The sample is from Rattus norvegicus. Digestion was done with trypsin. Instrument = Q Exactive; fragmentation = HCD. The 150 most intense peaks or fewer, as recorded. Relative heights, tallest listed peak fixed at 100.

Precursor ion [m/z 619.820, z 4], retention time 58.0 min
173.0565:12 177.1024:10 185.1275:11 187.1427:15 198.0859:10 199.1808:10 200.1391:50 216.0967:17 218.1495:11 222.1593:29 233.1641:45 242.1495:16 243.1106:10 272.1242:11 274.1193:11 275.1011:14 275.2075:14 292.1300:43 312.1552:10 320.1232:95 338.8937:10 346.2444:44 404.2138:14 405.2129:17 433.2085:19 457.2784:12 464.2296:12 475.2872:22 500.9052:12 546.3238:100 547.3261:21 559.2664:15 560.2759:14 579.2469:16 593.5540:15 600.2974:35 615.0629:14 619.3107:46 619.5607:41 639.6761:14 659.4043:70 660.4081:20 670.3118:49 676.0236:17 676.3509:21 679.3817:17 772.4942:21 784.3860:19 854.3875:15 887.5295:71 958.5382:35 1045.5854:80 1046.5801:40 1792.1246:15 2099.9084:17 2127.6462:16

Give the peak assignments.
546.3238 y5 | 320.1232 b3 | 1045.5854 y10 | 887.5295 y8 | 659.4043 y6 | 200.1391 int. AK | 346.2444 y3 | 292.1300 a3 | 1046.5801 y10 iso1 | 475.2872 y4 | 772.4942 y7 | 547.3261 y5 iso1 | 660.4081 y6 iso1 | 433.2085 b4 | 405.2129 a4 | 216.0967 int. QS | 242.1495 int. IQ | 275.2075 y2 | 173.0565 b2 | 457.2784 y4-H2O | 185.1275 int. LA | 272.1242 int. AEA | 198.0859 int. QS-H2O

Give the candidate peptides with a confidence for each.
- N(deam)GFIQSLKDDPSQSAN(deam)LLAEAKK: 0.95

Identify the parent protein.
Immunoglobulin G-binding protein A (spa, P38507, Staphylococcus aureus), residues 181 to 203.

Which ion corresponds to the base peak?
At m/z 546.3238 the ion is y5, which denotes the last 5 residues (AEAKK), charge 1+.

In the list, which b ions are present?
b2, b3 and b4.